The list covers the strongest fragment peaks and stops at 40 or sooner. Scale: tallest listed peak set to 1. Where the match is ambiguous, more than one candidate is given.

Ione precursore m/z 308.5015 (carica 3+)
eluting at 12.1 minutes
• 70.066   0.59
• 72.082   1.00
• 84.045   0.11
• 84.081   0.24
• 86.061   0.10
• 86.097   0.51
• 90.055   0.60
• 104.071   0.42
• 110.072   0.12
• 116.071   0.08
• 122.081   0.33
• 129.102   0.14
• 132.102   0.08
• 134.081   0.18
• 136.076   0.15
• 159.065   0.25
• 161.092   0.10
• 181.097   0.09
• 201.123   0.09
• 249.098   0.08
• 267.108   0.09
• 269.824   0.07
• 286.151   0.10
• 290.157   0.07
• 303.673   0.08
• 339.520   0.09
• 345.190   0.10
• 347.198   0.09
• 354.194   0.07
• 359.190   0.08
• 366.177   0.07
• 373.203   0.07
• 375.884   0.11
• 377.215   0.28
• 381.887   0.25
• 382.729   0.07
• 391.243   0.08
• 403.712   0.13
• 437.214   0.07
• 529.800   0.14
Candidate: VEHAKPTAA
Confidence: 0.90
Chemical formula: C40H66N12O13; Calculated monoisotopic mass: 922.4872 Da; Error: -4.9 ppm; Explained intensity: 44%; Cleavages seen: 5 of 8; Neutral mass: 922.483 Da; Residues whose order the peaks leave open: V1-H3, P6-T7
Fragment matches: 90.055: y1 | 161.092: y2 | 359.190: y4 | 366.177: b3 | 437.214: b4 | 403.712: y8-H2O++ | 373.203: b7-H2O++ | 201.123: a2 | 70.066: Imm-P | 72.082: Imm-V | 84.045: Imm-E-H2O | 84.081: Imm-K-NH3 | 110.072: Imm-H

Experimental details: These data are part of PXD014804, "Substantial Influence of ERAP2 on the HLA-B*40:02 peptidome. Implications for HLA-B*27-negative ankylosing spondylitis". The sample material stems from Homo sapiens. Sample details: strain: HMy2.C1R transfected with HLA-B*40:02; material: B lymphoblastoid cells; extract: HLA class I-bound peptides (W6/32 immunoaffinity, acid elution). Digestion enzyme: none used. MS2 spectra: HCD, acquired on Q Exactive.